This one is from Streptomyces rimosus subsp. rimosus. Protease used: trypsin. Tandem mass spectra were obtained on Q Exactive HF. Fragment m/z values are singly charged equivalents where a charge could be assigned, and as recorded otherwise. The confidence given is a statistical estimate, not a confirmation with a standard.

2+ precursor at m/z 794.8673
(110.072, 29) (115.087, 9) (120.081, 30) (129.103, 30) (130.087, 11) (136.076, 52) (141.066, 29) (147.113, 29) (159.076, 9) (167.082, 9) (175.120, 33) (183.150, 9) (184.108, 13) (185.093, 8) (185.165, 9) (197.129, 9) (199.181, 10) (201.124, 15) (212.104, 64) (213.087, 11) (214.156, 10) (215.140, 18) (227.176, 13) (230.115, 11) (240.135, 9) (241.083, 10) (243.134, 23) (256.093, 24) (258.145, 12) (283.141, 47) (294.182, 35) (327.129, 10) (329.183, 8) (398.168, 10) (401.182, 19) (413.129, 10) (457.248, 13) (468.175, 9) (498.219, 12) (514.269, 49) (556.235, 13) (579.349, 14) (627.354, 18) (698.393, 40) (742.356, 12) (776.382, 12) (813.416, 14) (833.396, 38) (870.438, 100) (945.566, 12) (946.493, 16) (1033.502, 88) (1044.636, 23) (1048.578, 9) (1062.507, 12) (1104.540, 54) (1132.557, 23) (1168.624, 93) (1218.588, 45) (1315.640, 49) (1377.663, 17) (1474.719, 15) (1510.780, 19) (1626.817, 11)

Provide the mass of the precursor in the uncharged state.
Computed: 1587.720 Da. Method: (m/z − 1.00728) × 2.

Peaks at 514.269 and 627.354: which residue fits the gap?
Gap of 113.085 observed, consistent with residue mass 113.084 for leucine or isoleucine (L/I).

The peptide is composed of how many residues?
15 amino acid residues.

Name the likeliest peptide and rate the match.
GTDPNAYGDALGYFK
Match confidence: secure
Close rivals: none found

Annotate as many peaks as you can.
870.438  y(8)
1033.502  y(9)
212.104  PN internal
1104.540  y(10)
136.076  imm. Y
1315.640  y(12)
514.269  y(4)
283.141  PNA internal
1218.588  y(11)
698.393  y(6)
294.182  y(2)
129.103  y(1)-H2O
120.081  imm. F
141.066  b(2)-H2O
147.113  y(1)
256.093  b(3)-H2O
627.354  y(5)
813.416  y(7)
184.108  PN-CO internal
457.248  y(3)
556.235  b(6)
213.087  DP internal
130.087  y(1)-NH3
327.129  DPN internal
398.168  DPNA internal
468.175  b(5)-NH3
159.076  b(2)
185.093  DP-CO internal

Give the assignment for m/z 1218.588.
That's y(11) at m/z 1218.588, in other words the last 11 residues (NAYGDALGYFK), charge 1+.